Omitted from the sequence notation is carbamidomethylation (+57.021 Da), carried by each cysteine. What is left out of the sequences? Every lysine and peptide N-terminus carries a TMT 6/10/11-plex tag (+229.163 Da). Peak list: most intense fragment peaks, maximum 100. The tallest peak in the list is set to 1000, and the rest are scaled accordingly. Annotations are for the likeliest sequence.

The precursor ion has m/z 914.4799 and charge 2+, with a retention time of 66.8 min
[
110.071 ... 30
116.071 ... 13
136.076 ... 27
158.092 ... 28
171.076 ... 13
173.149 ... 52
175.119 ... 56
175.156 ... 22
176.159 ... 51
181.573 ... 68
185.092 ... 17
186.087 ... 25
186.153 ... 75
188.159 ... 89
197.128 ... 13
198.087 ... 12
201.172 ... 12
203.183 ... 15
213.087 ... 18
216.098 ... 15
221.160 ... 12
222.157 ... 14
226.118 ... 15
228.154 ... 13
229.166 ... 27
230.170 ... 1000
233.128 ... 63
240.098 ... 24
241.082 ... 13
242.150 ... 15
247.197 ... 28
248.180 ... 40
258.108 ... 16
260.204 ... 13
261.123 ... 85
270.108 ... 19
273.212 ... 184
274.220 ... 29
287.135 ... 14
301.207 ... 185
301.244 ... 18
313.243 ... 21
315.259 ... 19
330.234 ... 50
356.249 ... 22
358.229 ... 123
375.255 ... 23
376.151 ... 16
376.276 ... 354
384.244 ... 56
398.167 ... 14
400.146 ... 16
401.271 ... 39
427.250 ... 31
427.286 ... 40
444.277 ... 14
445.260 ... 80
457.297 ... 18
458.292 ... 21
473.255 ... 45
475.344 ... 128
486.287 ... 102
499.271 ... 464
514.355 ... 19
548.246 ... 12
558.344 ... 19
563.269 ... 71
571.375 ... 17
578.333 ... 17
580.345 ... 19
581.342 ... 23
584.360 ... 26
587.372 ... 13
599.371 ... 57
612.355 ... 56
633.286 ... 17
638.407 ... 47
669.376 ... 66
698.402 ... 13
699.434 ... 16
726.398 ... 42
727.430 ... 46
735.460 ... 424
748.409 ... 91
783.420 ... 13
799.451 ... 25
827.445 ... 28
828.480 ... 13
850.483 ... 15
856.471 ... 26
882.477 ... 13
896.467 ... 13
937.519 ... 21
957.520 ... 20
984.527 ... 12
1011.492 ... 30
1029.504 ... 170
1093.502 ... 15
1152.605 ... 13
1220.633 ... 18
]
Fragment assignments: [(136.076, "Y immonium"), (198.087, "internal GGT-H2O"), (216.098, "internal GGT"), (230.170, "intact tag"), (273.212, "a1"), (301.207, "b1"), (376.151, "internal M[Oxidation]DI"), (376.276, "y1"), (384.244, "b2-CH4SO"), (475.344, "y2"), (499.271, "b3-CH4SO"), (563.269, "b3"), (612.355, "b4-CH4SO"), (638.407, "y3"), (669.376, "b5-CH4SO"), (726.398, "b6-CH4SO"), (735.460, "y4"), (827.445, "b7-CH4SO"), (850.483, "y5"), (882.477, "precursor-CH4SO 2+"), (937.519, "y6"), (1029.504, "b9-CH4SO"), (1093.502, "b9"), (1152.605, "y9")]
Potential peptides:
  AM[Oxidation]DIGGTSDPYVK (confidence 0.99)
Theoretical neutral mass: 1826.9490 Da | Mass error: -2.0 ppm | Intensity explained: 60% | Bond coverage: 9 of 12 | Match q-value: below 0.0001 | From protein: Synaptotagmin-7 (Syt7, Q9R0N7)

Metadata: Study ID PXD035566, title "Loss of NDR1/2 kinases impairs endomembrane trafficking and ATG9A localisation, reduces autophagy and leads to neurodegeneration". Source organism: Mus musculus. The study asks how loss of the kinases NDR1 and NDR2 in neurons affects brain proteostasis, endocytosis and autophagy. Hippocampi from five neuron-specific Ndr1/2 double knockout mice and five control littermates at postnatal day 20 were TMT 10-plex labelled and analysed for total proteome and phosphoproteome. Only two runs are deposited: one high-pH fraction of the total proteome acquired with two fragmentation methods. Experimental condition: strain: C57BL/6J background; material: hippocampus; time: postnatal day 20; extract: total proteome (phospho-enrichment flow-through), high-pH reversed-phase fraction; tmt mix: 5 control and 5 Ndr1/2 double knockout hippocampi; fraction: high-pH fraction 4. Digestion: trypsin. Fragment spectra were generated by HCD and measured on Orbitrap Eclipse.